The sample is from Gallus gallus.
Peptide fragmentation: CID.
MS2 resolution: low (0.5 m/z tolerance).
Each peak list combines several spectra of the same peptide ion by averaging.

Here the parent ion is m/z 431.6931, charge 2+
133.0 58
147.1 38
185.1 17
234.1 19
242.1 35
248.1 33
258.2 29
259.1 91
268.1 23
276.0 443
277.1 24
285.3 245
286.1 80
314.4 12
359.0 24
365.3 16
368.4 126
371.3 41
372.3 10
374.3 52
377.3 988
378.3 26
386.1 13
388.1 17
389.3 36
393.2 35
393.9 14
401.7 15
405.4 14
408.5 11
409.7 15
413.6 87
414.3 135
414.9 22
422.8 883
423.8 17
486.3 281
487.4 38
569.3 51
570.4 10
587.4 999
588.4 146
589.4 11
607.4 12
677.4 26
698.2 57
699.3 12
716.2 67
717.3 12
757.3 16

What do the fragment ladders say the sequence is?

With m/z 431.6931 and charge 2+, the precursor has a neutral mass of 861.372 Da.

y series from the C-terminal end, starting value H2O + H+ (19.018):
y1 147.1: +128.1 = K/Q
y2 276.0: +128.9 = E
y3 377.3: +101.3 = T
Taking the last y ion from MH+ leaves 485.1 = a gap (residues unknown)

b-ion ladder, read starting at the N-terminus, from a single proton (1.007):
b 242.1: +241.1 = a gap (could be K/Q + L/I, in either order)
b 371.3: +129.2 = E
b 486.3: +115.0 = D
b 587.4: +101.1 = T
b 716.2: +128.8 = E
Last b -> MH+ - H2O (whole peptide): 128.2 = K/Q

Partial sequence: <241.1>EDTE(K/Q).

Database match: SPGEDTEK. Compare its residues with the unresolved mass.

- SPG: calculated 241.106, observed 241.1
Calculated mass 861.372 Da; observed 861.372 Da.

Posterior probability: 99%
Peak identities:
ion	m/z
y1	147.1
b3	242.1
y2-H2O	258.2
y2-NH3	259.1
y2	276.0
b4	371.3
b4 isotope	372.3
y3	377.3
y3 isotope	378.3
p-H2O^2	422.8
b5	486.3
b5 isotope	487.4
b6-H2O	569.3
b6-H2O isotope	570.4
b6	587.4
b6 isotope	588.4
b7-H2O	698.2
b7-H2O isotope	699.3
b7	716.2
b7 isotope	717.3